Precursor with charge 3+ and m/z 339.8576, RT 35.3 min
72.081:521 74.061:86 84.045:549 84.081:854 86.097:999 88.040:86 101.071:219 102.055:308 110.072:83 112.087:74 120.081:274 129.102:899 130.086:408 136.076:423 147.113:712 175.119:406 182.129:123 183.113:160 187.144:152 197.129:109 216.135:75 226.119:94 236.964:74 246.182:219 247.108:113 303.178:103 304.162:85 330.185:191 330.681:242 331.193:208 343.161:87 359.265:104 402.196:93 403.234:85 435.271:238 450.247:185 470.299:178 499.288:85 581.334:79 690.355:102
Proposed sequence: SKDAEQLVK
Estimated confidence: high, 99%
Monoisotopic mass: 1016.5502 Da
Share of listed intensity explained: 63%
Bonds covered: 5 of 8
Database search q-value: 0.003
Species: Homo sapiens
Measured neutral mass: 1016.551 Da
Residues the ladder does not order: S1-K2, D3-A4, E5-Q6
Ions assigned: imm(L/I) = 86.10; y1-H2O = 129.10; imm(K-NH3) = 84.08; y1 = 147.11; imm(E-H2O) = 84.05; imm(V) = 72.08; y1-NH3 = 130.09; imm(E) = 102.06; imm(Q) = 101.07; y2 = 246.18; y4-NH3 = 470.30; y3 = 359.27; b4 = 402.20; imm(D) = 88.04; y1++ = 74.06; b2 = 216.14

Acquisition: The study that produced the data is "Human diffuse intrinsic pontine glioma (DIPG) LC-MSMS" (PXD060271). The specimen is from Homo sapiens. Proteins were proteolysed with trypsin. Spectra from Q Exactive HF, fragmentation method HCD.